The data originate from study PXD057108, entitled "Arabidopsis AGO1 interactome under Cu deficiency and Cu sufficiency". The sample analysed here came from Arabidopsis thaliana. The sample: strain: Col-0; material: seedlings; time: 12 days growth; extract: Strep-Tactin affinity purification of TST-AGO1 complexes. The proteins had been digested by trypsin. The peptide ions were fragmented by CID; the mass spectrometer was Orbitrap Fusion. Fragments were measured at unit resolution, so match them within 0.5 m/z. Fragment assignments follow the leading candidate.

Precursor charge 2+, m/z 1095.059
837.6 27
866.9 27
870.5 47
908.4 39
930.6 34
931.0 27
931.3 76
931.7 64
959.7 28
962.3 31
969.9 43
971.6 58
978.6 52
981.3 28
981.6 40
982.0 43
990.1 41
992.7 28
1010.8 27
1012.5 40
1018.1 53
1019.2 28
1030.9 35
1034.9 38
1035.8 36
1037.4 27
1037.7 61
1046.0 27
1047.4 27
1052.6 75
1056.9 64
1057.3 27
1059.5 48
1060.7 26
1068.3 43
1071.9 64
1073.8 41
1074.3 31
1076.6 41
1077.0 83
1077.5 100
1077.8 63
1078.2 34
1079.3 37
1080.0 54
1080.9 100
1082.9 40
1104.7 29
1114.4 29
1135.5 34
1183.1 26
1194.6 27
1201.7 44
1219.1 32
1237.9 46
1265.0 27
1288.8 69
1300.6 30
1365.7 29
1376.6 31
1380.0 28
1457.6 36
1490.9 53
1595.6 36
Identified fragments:
1201.7,y11
1288.8,y12 +S
1490.9,y14 +DS
Candidate sequences:
* NSTLLGLDSSSANNLAELDVR (prob. 0.90)
Modified residues: none
Elemental formula: C90H153N27O36
Bonds covered: 3 of 20
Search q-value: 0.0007
Measured neutral mass: 2188.103 Da